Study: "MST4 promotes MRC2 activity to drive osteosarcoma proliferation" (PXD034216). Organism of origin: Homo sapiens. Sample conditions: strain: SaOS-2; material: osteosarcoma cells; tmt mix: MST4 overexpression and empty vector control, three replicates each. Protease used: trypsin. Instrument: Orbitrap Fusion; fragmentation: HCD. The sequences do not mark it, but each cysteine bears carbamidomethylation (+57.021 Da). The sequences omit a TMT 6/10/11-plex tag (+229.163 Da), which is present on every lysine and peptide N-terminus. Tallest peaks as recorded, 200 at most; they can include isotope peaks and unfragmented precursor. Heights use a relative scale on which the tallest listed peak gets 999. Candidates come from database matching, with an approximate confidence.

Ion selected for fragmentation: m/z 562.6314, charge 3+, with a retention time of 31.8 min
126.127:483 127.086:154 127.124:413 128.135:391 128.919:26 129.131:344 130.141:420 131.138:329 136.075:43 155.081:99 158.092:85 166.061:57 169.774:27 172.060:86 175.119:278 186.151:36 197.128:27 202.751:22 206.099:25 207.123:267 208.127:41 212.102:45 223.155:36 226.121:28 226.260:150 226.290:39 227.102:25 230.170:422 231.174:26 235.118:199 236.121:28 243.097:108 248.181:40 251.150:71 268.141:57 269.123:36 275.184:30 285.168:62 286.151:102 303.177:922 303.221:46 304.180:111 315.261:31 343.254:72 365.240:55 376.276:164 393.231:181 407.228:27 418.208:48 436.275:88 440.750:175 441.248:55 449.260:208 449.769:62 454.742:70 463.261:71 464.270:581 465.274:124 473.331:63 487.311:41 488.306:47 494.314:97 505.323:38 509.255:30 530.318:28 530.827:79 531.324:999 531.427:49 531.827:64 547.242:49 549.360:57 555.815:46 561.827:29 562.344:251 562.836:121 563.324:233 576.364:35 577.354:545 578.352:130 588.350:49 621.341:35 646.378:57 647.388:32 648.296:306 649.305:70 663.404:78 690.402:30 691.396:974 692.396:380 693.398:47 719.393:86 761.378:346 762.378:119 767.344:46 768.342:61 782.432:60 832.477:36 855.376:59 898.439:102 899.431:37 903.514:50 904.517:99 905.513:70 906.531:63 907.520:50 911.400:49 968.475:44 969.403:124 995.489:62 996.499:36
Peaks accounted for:
- reporter ion, 126.127
- reporter ion, 127.124
- reporter ion, 128.135
- reporter ion, 129.131
- reporter ion, 130.141
- reporter ion, 131.138
- imm(Y), 136.075
- y1-17, 158.092
- y1, 175.119
- internal PH-28, 207.123
- internal PH-28 isotope, 208.127
- internal NP, 212.102
- internal HL-28, 223.155
- tag ion, 230.170
- tag ion isotope, 231.174
- internal PH, 235.118
- internal PH isotope, 236.121
- internal HL, 251.150
- y2-18, 285.168
- y2-17, 286.151
- y2, 303.177
- y2 isotope, 304.180
- a1, 365.240
- b1, 393.231
- y3, 418.208
- a2, 436.275
- b6-17^2+, 454.742
- b6^2+, 463.261
- b2, 464.270
- b2 isotope, 465.274
- y4, 547.242
- a3, 549.360
- b3, 577.354
- y5, 648.296
- y5 isotope, 649.305
- a4, 663.404
- b4, 691.396
- b4 isotope, 692.396
- b4 2nd isotope, 693.398
- y6, 761.378
- y6 isotope, 762.378
- y7, 898.439
- y8, 995.489
- y8 isotope, 996.499
Proposed sequence: YAINPHLTEDQR
Confidence: secure
PTMs: only the fixed ones | Theoretical neutral mass: 1684.8736 Da | Precursor mass error: -0.7 ppm | Share of listed intensity explained: 64%